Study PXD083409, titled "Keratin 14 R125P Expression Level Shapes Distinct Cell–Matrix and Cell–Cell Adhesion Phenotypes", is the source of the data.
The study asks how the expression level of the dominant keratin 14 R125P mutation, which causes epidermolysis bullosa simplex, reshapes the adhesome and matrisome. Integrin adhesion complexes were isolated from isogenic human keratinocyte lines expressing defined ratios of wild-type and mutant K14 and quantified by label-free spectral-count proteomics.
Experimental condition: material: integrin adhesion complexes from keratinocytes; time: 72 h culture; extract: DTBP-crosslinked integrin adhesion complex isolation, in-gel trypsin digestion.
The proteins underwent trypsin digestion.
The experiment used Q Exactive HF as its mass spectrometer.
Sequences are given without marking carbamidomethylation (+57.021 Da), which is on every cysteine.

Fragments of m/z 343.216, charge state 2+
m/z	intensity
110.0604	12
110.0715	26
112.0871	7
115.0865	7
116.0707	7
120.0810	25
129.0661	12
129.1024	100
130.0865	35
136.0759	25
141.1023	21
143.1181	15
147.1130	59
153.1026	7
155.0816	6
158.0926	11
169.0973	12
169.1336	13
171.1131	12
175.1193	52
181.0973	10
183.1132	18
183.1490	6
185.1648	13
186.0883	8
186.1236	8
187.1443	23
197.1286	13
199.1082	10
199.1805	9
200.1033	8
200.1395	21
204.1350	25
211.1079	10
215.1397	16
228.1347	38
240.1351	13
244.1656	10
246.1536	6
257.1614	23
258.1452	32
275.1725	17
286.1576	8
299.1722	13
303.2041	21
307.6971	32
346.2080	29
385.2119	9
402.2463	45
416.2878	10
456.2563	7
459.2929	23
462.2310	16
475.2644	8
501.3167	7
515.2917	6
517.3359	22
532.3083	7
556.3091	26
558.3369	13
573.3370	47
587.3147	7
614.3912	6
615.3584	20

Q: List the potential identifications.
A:
1. APTIVGK	firm, 99%

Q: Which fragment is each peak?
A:
y1-H2O	129.1024
y1-NH3	130.0865
a2	141.1023
y1	147.1130
b2	169.0973
y2-H2O	186.1236
y2	204.1350
y3	303.2041
y6^2	307.6971
y4	416.2878
y5	517.3359
y6	614.3912